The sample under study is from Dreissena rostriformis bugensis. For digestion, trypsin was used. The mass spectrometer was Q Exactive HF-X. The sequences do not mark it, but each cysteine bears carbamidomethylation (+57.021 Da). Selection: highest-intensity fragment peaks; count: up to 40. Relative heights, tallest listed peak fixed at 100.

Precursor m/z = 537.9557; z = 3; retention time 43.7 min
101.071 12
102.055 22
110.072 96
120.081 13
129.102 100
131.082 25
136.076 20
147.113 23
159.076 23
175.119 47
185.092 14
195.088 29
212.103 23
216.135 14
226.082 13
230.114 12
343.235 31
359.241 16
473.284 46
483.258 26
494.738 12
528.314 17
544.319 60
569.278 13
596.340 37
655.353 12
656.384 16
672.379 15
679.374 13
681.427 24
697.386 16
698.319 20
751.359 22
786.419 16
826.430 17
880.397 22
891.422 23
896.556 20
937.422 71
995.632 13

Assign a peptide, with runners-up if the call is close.
KPEGAITENQANAIR
How sure: secure
Could also be: -

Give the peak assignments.
| m/z | ion |
|---|---|
| 175.12 | y1 |
| 359.24 | y3 |
| 473.28 | y4 |
| 544.32 | y5 |
| 672.38 | y6 |
| 786.42 | y7 |
| 483.26 | b5 |
| 596.34 | b6 |
| 697.39 | b7 |
| 826.43 | b8 |
| 655.35 | y6-NH3 |
| 679.37 | b7-H2O |
| 101.07 | immonium Q |
| 102.06 | immonium E |

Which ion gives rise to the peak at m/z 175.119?
At m/z 175.119 the ion is y1, which denotes the last residue (R), charge 1+.

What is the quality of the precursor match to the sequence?
Theoretical m/z 537.9532; mass error +4.7 ppm.